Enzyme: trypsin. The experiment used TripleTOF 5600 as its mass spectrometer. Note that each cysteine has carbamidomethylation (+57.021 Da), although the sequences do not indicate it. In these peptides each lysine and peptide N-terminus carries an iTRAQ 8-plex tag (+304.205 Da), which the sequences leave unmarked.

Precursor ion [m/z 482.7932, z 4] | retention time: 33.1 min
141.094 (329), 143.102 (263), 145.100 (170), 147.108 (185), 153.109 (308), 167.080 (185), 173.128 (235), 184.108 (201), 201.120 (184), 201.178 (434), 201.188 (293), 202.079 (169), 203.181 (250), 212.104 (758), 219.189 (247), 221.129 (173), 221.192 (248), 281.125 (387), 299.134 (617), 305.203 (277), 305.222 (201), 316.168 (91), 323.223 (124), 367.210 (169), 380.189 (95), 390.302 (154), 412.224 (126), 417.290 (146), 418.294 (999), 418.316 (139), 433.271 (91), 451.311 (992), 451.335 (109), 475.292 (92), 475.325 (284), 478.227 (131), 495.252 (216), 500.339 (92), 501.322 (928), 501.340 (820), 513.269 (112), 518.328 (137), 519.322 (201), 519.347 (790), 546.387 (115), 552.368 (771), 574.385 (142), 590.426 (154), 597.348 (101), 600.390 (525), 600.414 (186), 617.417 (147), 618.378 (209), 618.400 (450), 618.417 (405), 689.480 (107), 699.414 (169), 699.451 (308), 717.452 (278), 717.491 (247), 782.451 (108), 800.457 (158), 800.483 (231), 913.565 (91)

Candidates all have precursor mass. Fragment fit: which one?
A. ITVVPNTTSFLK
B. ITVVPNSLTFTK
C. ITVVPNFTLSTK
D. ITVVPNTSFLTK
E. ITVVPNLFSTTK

Answer B: ITVVPNSLTFTK.

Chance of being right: 0.99
Explained peaks:
- y1, 451.31
- y2, 552.37
- y3, 699.45
- y4, 800.48
- y5, 913.57
- b1, 418.29
- b2, 519.35
- b3, 618.42
- b4, 717.49
- y8-H2O^2, 597.35
- b2-H2O, 501.34
- b3-H2O, 600.41
- a1, 390.30
- a3, 590.43
- a4, 689.48
- PNS-H2O internal, 281.13
- PNS internal, 299.13
- PNSL internal, 412.22
- PNSLT internal, 513.27